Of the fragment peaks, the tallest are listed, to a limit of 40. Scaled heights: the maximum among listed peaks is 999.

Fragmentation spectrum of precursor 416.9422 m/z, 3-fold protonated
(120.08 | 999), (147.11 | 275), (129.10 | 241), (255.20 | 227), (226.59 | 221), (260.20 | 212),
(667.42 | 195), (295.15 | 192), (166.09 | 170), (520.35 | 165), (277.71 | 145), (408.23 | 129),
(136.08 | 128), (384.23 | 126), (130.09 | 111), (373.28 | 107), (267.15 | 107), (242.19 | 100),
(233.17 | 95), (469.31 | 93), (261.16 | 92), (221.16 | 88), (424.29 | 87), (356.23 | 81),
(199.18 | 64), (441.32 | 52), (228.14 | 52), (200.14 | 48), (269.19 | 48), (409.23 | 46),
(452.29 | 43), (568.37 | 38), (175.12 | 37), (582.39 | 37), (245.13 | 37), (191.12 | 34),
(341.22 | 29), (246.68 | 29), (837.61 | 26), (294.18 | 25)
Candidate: LKNLLFFLLK (very strong)
Mods: none
Chemical formula: C64H105N13O12
Monoisotopic mass: 1247.8006 Da
Precursor error: +3.4 ppm
Share of listed intensity explained: 69%
Backbone bonds with an ion: 9 of 9
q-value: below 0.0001
Annotated peaks: imm. F = 120.08 | y1 = 147.11 | y1-H2O = 129.10 | y2 = 260.20 | y5 = 667.42 | internal-FF = 295.15 | y4 = 520.35 | internal-LFF = 408.23 | y1-NH3 = 130.09 | y3 = 373.28 | internal-FF-CO = 267.15 | b2 = 242.19 | internal-LF-CO = 233.17 | b4 = 469.31 | internal-LF = 261.16 | b3 = 356.23 | a4 = 441.32 | internal-NL = 228.14 | internal-NL-CO = 200.14 | b4-NH3 = 452.29 | y9^2 = 568.37 | b5 = 582.39 | internal-NLL = 341.22

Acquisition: Sample: Arabidopsis thaliana. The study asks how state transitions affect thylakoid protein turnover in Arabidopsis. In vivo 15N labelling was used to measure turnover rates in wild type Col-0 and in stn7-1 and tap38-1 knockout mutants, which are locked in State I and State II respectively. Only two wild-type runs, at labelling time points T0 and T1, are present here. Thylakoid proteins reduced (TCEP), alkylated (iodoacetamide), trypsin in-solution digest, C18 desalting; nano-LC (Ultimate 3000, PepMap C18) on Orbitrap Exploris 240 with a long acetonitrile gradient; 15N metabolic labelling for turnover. Sample details: strain: Col-0; genotype: wild type; treatment: 15N metabolic labelling. The digest was prepared with trypsin. The measurements used Orbitrap Exploris 240 as the mass spectrometer and HCD for fragmentation.